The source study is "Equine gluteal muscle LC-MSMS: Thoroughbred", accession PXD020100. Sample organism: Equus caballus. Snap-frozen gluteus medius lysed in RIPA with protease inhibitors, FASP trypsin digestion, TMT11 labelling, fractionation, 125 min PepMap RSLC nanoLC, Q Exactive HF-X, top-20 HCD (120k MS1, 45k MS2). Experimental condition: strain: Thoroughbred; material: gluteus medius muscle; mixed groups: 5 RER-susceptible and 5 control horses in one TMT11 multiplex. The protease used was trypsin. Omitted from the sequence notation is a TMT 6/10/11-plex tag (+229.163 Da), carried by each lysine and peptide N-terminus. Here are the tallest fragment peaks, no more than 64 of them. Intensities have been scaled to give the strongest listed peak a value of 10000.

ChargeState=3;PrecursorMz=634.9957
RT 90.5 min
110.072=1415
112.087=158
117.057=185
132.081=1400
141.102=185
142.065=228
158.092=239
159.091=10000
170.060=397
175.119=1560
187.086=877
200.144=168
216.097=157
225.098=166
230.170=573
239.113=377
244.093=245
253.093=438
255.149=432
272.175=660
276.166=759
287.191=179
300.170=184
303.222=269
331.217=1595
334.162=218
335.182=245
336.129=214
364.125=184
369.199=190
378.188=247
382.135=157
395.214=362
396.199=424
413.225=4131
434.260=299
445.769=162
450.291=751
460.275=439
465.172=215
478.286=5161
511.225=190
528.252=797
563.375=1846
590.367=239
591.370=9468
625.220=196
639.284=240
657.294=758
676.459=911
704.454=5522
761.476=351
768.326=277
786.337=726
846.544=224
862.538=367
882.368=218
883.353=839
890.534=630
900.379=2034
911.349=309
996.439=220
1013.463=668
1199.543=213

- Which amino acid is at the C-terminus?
  Arginine, R.

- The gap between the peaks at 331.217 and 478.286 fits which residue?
  A gap of 147.069 fits phenylalanine (F), residue mass 147.068.

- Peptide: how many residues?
  Number of residues: 13.

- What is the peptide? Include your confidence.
  1. TFLIWINEEDHTR, probability 99%

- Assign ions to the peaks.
  110.072: immonium H, 112.087: immonium R-NH3, 158.092: y1-NH3, 159.091: immonium W, 175.119: y1, 216.097: internal-NE-CO, 225.098: internal-DH-CO, 230.170: intact tag, 239.113: internal-HT, 244.093: internal-NE, 253.093: internal-DH, 272.175: internal-IW-CO, 276.166: y2, 300.170: internal-IW, 303.222: a1, 331.217: b1, 364.125: internal-EDH-H2O, 382.135: internal-EDH, 395.214: y3-H2O, 396.199: y3-NH3, 413.225: y3, 450.291: a2, 460.275: b2-H2O, 478.286: b2, 511.225: y4-NH3, 528.252: y4, 563.375: a3, 591.370: b3, 639.284: y5-H2O, 657.294: y5, 676.459: a4, 704.454: b4, 768.326: y6-H2O, 786.337: y6, 862.538: a5, 882.368: y7-H2O, 883.353: y7-NH3, 890.534: b5, 900.379: y7, 996.439: y8-NH3, 1013.463: y8, 1199.543: y9

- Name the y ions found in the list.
  y1, y2, y3, y4, y5, y6, y7, y8 and y9.

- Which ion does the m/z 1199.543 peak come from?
  m/z 1199.543, ion y9, the last 9 residues (WINEEDHTR), charge 1+.

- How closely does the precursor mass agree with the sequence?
  Calculated m/z 635.0019 implies an error of -9.8 ppm.

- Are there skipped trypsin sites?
  Zero missed sites.